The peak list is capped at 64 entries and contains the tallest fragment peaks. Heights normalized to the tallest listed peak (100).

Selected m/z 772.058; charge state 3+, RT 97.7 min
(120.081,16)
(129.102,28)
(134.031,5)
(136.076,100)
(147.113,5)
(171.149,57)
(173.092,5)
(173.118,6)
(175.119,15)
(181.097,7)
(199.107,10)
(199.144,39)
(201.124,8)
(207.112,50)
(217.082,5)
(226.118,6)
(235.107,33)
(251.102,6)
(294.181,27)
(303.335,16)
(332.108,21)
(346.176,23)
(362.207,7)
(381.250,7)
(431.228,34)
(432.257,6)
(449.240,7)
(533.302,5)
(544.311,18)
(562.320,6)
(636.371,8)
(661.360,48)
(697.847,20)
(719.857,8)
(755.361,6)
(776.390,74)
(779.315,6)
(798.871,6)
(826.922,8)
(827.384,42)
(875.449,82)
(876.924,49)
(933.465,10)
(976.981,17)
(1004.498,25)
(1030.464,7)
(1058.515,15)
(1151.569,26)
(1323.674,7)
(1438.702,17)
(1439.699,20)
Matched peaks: 136.076: imm. Y, 875.449: y9, 776.390: y8, 171.149: a2, 876.924: y17²⁺, 661.360: y7, 827.384: y16²⁺, 199.144: b2, 431.228: b4-H2O, 1151.569: y11, 1004.498: y10, 1439.699: b13, 697.847: y13²⁺, 544.311: b5-H2O, 976.981: y19²⁺, 120.081: imm. F, 1058.515: y20²⁺, 175.119: y1, 933.465: y18²⁺, 201.124: int. SL, 362.207: b3, 449.240: b4, 432.257: y4, 251.102: int. YS, 562.320: b5, 798.871: y15²⁺, 755.361: y14²⁺, 533.302: y5, 173.092: int. AT
Plausible peptides:
#1 VVYSLVGSN[+0.9840]DKFEVDGATGSIR (prob. 0.99)
PTMs: deamidation on N9 | Matched intensity: 71% | Source protein: Protocadherin fat-like protein (M1SUQ8) | Order not fixed by the main ion series: D10-K11, G16-A17, G19-I21

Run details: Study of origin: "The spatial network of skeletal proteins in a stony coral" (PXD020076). Organism of origin: Stylophora pistillata. Experimental condition: material: skeleton (cleaned skeletal powder); treatment: BS3 cross-linking; extract: EDTA-soluble skeletal organic matrix. Digestion protease: trypsin. The mass spectrometer used for acquisition was Q Exactive HF.